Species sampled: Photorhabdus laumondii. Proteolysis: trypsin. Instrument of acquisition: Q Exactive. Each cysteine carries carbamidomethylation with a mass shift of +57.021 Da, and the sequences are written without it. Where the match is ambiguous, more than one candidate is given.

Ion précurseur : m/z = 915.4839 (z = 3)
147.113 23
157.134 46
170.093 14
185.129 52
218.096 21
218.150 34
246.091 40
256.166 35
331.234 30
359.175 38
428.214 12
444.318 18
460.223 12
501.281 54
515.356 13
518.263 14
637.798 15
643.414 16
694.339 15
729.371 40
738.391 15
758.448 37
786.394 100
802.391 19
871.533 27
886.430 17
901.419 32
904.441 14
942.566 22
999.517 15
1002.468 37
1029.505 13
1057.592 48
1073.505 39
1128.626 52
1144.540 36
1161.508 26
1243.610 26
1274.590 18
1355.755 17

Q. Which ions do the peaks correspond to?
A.
y1: 147.113
a2: 157.134
b2: 185.129
y2: 218.150
b3: 256.166
y3: 331.234
ALDQ internal: 428.214
y4: 444.318
y5: 515.356
b5: 518.263
y6: 643.414
y7: 758.448
y8: 871.533
b9-18: 886.430
b9: 904.441
y9: 942.566
b10-18: 999.517
y10: 1057.592
y11: 1128.626
y14: 1355.755

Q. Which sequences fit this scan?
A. AIAFDLDGTLVDSAGGLADALDQALLAK
Confidence in the match: 0.99
Apparently also in the isolation window: NMITGAAQM[Oxidation]DGAILVVAATDGPMPQTR, 3+, precursor 915.79. Ions: b2 246.091, b3 359.175, b4 460.223, y4 501.281, y6 729.371, y7 786.394, y8 901.419, y9 1002.468, y10 1073.505, y11 1144.540, y12 1243.610